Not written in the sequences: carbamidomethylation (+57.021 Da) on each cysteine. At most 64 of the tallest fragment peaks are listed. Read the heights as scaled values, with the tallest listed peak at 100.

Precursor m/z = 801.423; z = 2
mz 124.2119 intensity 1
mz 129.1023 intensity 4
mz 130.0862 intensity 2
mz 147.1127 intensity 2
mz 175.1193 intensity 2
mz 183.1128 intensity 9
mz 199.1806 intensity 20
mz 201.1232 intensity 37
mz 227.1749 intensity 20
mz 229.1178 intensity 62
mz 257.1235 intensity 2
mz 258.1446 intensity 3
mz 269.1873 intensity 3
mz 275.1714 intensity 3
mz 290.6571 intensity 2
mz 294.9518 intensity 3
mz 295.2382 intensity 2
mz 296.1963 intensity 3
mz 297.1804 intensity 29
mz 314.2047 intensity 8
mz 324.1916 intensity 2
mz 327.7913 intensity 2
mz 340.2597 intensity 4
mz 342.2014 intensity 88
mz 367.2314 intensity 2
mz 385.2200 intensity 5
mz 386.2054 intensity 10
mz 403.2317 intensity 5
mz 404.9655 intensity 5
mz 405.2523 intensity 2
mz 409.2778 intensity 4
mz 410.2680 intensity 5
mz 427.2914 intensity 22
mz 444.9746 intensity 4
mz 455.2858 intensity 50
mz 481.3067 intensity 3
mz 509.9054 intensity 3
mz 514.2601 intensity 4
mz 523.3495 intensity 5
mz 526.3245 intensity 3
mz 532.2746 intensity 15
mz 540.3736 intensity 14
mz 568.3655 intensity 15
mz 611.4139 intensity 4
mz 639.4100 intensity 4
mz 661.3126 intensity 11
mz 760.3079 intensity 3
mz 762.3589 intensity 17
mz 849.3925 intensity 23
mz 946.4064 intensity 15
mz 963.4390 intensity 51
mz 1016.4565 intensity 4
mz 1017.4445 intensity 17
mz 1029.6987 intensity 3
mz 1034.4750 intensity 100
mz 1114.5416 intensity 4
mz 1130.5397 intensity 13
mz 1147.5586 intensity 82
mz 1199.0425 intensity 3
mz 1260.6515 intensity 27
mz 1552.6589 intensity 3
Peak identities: 147.11 -> y1 +K, 275.17 -> y2 +Q, 403.23 -> y3 +Q, 532.27 -> y4 +E, 661.31 -> y5 +E, 762.36 -> y6 +T, 849.39 -> y7 +S, 963.44 -> y8 +N, 1034.48 -> y9 +A, 1147.56 -> y10 +L, 1260.65 -> y11 +L, 229.12 -> b2 +N(deam)L, 342.20 -> b3 +L, 455.29 -> b4 +L, 568.37 -> b5 +L, 639.41 -> b6 +A, 129.10 -> y1-18, 130.09 -> y1-17, 258.14 -> y2-17, 385.22 -> y3-18, 386.21 -> y3-17, 514.26 -> y4-18, 946.41 -> y8-17, 1016.46 -> y9-18, 1017.44 -> y9-17, 1130.54 -> y10-17, 324.19 -> b3-18, 201.12 -> a2, 314.20 -> a3, 427.29 -> a4, 540.37 -> a5, 611.41 -> a6, 199.18 -> int LL-28, 227.17 -> int LL, 257.12 -> int QQ, 340.26 -> int LLL
Candidates:
- N(deam)LLLLANSTEEQQK	confident
Modified residues: deamidation on N1
Backbone bonds with an ion: 12 of 13
From protein: Rho-associated protein kinase 2 (ROCK2, O75116)
Residues: 1326-1339
Taxon: Homo sapiens
Precursor neutral mass: 1600.831 Da

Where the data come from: Sample origin: Homo sapiens. Digestion was done with trypsin. Method used for fragmentation: HCD.